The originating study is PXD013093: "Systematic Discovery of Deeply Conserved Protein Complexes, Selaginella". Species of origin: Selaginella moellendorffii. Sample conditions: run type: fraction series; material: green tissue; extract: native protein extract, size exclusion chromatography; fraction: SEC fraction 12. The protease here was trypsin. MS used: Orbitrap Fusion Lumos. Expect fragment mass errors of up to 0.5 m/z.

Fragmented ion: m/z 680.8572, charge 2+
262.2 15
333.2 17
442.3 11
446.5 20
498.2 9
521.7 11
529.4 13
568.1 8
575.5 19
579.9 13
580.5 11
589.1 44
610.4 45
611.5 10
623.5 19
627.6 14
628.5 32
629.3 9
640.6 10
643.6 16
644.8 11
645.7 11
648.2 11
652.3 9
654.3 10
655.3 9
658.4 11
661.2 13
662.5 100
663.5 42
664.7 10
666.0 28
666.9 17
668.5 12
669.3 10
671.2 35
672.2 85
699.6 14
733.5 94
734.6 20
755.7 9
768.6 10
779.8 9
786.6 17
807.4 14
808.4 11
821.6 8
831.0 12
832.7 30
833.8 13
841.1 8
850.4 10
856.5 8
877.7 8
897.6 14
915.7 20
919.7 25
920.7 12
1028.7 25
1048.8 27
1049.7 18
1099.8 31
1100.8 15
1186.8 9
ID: ALQESVASELASR (secure, 99%)
Modifications: none
Theoretical neutral mass: 1359.6994 Da
Mass error: +0.3 ppm
Observed mass: 1359.700 Da
Residues the ladder does not order: none
Annotated peaks: y3 at 333.2; b4 at 442.3; y4 at 446.5; b5 at 529.4; y5 at 575.5; y11 2+ at 589.1; b6-H2O at 610.4; b6 at 628.5; b6 iso1 at 629.3; y12 2+ at 645.7; y6 at 662.5; y6 iso1 at 663.5; precursor-H2O 2+ at 672.2; b7 at 699.6; y7 at 733.5; y7 iso1 at 734.6; b8-H2O at 768.6; b8 at 786.6; y8 at 832.7; y8 iso1 at 833.8; b9-H2O at 897.6; b9 at 915.7; y9 at 919.7; y9 iso1 at 920.7; b10 at 1028.7; y10 at 1048.8; y10 iso1 at 1049.7; b11 at 1099.8; b11 iso1 at 1100.8; b12 at 1186.8